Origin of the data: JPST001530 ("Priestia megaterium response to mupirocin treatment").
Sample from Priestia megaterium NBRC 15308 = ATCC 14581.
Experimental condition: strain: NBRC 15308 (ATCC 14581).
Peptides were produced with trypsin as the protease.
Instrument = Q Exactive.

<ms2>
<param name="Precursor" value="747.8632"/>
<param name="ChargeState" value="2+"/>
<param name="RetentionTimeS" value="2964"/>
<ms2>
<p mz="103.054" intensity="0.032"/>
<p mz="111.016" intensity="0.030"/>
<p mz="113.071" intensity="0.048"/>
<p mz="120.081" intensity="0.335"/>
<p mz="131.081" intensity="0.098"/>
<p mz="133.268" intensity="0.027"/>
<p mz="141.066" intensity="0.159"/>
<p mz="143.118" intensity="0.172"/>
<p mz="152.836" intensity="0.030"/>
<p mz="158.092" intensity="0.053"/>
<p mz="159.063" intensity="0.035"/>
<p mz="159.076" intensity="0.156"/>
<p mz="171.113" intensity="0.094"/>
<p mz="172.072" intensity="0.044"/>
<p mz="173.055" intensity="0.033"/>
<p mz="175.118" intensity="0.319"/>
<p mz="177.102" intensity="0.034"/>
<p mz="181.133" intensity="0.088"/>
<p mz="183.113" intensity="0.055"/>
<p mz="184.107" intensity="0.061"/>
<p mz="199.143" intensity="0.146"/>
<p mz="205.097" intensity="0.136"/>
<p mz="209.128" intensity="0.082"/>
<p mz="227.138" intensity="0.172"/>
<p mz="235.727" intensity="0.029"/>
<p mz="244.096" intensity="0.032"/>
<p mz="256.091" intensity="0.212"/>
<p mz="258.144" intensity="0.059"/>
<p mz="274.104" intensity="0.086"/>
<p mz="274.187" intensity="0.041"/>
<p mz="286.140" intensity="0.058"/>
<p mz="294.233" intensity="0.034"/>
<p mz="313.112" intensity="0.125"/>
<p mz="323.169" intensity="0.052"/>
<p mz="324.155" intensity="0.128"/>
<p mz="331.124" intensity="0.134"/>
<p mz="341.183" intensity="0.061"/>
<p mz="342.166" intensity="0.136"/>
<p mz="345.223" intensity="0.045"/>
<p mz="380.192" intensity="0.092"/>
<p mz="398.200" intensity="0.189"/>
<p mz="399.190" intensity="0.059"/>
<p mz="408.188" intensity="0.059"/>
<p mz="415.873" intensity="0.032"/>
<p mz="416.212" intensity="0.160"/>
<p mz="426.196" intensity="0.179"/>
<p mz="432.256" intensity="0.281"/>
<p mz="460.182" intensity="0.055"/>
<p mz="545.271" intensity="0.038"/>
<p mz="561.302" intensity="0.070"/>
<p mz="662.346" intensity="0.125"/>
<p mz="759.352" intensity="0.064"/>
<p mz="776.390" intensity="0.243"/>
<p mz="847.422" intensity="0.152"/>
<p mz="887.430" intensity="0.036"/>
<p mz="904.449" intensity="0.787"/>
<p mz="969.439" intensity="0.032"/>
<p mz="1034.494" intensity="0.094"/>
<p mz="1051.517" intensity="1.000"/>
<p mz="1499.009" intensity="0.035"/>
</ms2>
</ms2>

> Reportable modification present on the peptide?
Nope.

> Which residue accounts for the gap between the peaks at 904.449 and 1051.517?
A gap of 147.068 fits phenylalanine (F), residue mass 147.068.

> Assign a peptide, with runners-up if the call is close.
GTDGIFGANTESAVR (0.99)

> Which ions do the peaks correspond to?
1051.517 is y10, 904.449 is y9, 120.081 is imm. F, 175.118 is y1, 432.256 is y4, 776.390 is y7, 256.091 is b3-H2O, 426.196 is b5-H2O, 143.118 is int GI-CO, 141.066 is b2-H2O, 159.076 is b2, 847.422 is y8, 205.097 is int FG, 331.124 is b4, 313.112 is b4-H2O, 662.346 is y6, 131.081 is a2, 1034.494 is y10-NH3, 171.113 is int GI, 274.104 is b3, 561.302 is y5, 258.144 is int SAV, 286.140 is int DGI, 158.092 is y1-NH3, 345.223 is y3, 274.187 is y2, 887.430 is y9-NH3, 177.102 is int FG-CO, 173.055 is int DG

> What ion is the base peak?
The peak at m/z 1051.517 comes from y10, that is, the last 10 residues (FGANTESAVR), charge 1+.